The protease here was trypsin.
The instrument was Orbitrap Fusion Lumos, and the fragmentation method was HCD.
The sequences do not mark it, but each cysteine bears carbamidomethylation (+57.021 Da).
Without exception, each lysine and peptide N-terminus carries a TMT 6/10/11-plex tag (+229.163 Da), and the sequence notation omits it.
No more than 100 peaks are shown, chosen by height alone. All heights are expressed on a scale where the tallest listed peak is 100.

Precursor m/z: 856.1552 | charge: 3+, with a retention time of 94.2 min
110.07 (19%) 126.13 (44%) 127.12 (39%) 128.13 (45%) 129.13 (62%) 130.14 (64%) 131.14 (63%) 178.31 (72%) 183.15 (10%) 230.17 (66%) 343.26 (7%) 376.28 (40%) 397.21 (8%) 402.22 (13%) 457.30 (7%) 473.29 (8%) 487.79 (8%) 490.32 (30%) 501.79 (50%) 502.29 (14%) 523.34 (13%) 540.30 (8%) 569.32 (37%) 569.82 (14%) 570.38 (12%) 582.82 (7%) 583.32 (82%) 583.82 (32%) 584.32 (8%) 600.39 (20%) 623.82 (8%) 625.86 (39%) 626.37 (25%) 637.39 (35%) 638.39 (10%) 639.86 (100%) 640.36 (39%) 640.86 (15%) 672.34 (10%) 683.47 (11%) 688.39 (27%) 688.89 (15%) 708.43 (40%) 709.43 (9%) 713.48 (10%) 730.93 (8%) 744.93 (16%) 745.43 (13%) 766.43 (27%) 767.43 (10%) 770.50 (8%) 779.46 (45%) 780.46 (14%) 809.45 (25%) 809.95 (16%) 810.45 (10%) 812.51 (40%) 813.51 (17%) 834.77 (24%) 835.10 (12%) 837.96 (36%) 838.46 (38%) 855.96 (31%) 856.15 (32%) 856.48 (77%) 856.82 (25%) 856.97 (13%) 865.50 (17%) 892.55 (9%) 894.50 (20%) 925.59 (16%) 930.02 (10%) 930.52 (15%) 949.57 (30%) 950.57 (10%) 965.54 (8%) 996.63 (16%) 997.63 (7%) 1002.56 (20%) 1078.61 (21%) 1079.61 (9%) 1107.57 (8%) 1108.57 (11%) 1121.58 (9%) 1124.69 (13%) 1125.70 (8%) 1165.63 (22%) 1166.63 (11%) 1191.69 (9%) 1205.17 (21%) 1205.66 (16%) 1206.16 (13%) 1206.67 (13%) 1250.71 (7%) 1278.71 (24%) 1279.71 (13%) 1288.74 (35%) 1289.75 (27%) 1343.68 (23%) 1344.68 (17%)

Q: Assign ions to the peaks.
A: {"126.13": "reporter ion", "127.12": "reporter ion", "128.13": "reporter ion", "129.13": "reporter ion", "130.14": "reporter ion", "131.14": "reporter ion", "230.17": "cleaved tag", "376.28": "y1", "397.21": "int PIEG", "402.22": "b2", "473.29": "y2-NH3", "490.32": "y2", "501.79": "b5++", "502.29": "b5++ isotope", "583.32": "b6++", "583.82": "b6++ isotope", "584.32": "b6++ 2nd isotope", "637.39": "y3", "638.39": "y3 isotope", "639.86": "b7++", "640.36": "b7++ isotope", "640.86": "b7++ 2nd isotope", "688.39": "b8++", "688.89": "b8++ isotope", "708.43": "y4", "709.43": "y4 isotope", "744.93": "b9++", "745.43": "b9++ isotope", "779.46": "y5", "780.46": "y5 isotope", "809.45": "b10++", "809.95": "b10++ isotope", "810.45": "b10++ 2nd isotope", "837.96": "b11++", "838.46": "b11++ isotope", "856.15": "prec+++", "892.55": "y6", "894.50": "b12++", "930.02": "b13++", "930.52": "b13++ isotope", "949.57": "y7", "950.57": "y7 isotope", "965.54": "b14++", "1002.56": "b5", "1078.61": "y8", "1079.61": "y8 isotope", "1165.63": "b6", "1166.63": "b6 isotope", "1191.69": "y9", "1250.71": "a7", "1278.71": "b7", "1279.71": "b7 isotope", "1288.74": "y10", "1289.75": "y10 isotope"}

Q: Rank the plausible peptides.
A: GDNKEYLPIEGLAAFNK (confident)
Likely also present: VQLLEIAQVPDEHVNEFK/3 at m/z 856.15, with b2 457.30, y2 523.34, b3 570.38, b4 683.47, y4 766.43, b5 812.51, y5 865.50, b6 925.59, b7 996.63, b8 1124.69, y9 1343.68